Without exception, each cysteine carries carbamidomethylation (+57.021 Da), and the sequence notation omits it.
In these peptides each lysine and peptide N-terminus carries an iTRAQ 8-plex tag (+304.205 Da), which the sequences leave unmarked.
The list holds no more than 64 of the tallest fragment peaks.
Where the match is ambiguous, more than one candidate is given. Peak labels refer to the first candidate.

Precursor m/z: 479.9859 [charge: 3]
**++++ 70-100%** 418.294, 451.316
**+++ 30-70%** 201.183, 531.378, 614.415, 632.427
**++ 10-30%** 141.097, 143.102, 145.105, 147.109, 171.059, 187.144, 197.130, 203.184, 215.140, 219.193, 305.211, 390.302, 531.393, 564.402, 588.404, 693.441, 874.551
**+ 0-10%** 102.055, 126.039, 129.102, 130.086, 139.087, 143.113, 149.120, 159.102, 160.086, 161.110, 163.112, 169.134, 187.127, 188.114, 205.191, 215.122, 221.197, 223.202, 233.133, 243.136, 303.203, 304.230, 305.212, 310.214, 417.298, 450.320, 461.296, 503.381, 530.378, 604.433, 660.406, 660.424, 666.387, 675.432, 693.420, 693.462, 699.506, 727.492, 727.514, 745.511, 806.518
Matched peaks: {"102.06": "imm. E", "305.21": "whole tag", "390.30": "a1", "418.29": "b1", "451.32": "y1", "503.38": "a2", "531.38": "b2", "564.40": "y2", "604.43": "a3", "614.42": "b3-H2O", "632.43": "b3", "675.43": "y3-H2O", "693.44": "y3", "727.49": "b4-H2O", "745.51": "b4", "806.52": "y4", "874.55": "b5"}
Leading candidate: ILTIEIK, probability 85% / ILTIELK, probability 10%
These differ only by I and L, which have the same mass.
Modified residues: only the fixed ones | Precursor error: -4.8 ppm | Share of listed intensity explained: 55% | Bond coverage: 6 of 6 | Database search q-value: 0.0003 | Measured neutral mass: 1436.936 Da | Residues whose order the peaks leave open: none

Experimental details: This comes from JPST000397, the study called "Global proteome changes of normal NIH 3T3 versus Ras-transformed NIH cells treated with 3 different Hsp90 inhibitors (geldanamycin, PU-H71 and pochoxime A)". The sample under study is from Mus musculus. Sample conditions: material: cultured fibroblast cells; time: 24 h treatment; medium: DMEM with 10% fetal bovine serum; mixed in run: normal NIH-3T3 and Ras-transformed NIH-3T3 cells treated with vehicle (DMSO), geldanamycin, PU-H71 or pochoxime A. Protease for the digest: trypsin. Which instrument? TripleTOF 5600.